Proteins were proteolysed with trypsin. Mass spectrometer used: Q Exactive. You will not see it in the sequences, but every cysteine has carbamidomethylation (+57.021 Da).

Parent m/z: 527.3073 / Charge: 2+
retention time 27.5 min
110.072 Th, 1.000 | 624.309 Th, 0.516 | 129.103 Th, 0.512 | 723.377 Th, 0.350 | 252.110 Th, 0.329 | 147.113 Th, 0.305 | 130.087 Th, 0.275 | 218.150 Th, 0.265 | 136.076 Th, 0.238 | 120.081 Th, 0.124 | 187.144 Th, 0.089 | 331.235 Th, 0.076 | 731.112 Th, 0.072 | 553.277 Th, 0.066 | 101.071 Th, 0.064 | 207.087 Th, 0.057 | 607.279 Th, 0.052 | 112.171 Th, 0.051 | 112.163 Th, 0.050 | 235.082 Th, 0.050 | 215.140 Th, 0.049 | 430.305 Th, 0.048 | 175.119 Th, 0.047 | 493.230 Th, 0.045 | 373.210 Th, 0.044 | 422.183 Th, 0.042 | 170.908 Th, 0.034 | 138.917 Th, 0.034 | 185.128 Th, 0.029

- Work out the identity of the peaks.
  {"110.072": "imm(H)", "129.103": "y1-H2O", "130.087": "y1-NH3", "147.113": "y1", "185.128": "internal IA", "187.144": "internal TI-CO", "215.140": "internal TI", "218.150": "y2", "235.082": "b2-NH3", "252.110": "b2", "331.235": "y3", "373.210": "internal STIA", "422.183": "b4-H2O", "430.305": "y4", "553.277": "b5", "607.279": "b6-NH3", "624.309": "b6", "723.377": "b7"}

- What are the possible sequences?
  HNSTIAVIAK, 0.99